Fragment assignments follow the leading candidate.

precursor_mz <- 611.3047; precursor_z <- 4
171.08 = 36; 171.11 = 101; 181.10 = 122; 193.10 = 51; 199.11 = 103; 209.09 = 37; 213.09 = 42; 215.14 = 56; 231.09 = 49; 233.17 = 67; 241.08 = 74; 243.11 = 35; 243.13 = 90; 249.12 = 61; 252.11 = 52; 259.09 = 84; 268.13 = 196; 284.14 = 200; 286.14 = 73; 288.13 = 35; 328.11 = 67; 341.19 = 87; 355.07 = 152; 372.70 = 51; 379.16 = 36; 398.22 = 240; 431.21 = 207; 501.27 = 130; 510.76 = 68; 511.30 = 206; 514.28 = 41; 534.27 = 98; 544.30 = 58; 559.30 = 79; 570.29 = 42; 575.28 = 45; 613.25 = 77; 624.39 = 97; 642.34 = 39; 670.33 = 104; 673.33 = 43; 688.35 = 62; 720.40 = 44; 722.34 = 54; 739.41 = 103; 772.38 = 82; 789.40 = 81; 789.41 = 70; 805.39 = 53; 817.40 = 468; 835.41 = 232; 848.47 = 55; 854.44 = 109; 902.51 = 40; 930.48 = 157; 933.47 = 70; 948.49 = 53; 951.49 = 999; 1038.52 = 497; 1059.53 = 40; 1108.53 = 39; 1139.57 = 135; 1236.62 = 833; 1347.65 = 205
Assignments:
951.49 → y8
1236.62 → y11
1038.52 → y9
817.40 → b6-H2O
398.22 → y3
835.41 → b6
431.21 → int(PWF)
511.30 → y4
1347.65 → y12-H2O
284.14 → int(PW)
268.13 → int(PTS-H2O)
1139.57 → y10
181.10 → int(PT-H2O)
854.44 → y7
670.33 → b5-H2O
739.41 → y6
199.11 → int(PT)
171.11 → int(LG)
624.39 → y5
243.13 → int(IE)
341.19 → y2
259.09 → int(EE)
559.30 → int(FKPW)
613.25 → int(PTSPDD)
241.08 → int(EE-H2O)
286.14 → int(PTS)
933.47 → y8-H2O
510.76 → y9-H2O^2
328.11 → int(PDD)
688.35 → b5
249.12 → a2
544.30 → int(PWFI)
215.14 → int(IE-CO)
948.49 → b7
252.11 → int(GH[Carbamidomethyl])
673.33 → int(PWFIE)
213.09 → int(PD)
570.29 → y10^2
1059.53 → b8-H2O
Sequences that fit:
#1 EFKPWFIEEPTSPDDILGH[Carbamidomethyl]K (0.70)

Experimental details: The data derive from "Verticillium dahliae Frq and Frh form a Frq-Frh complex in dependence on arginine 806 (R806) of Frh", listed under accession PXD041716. The origin of the sample is Verticillium dahliae JR2. Experimental condition: strain: JR2; material: mycelium; medium: simulated xylem medium; time: 2 days; extract: GFP pull-down eluate. The enzyme used for digestion was trypsin. Note that the instrument was Q Exactive HF. These are deconvoluted peaks, so an ion of higher charge, the precursor included, can appear at its 1+ m/z.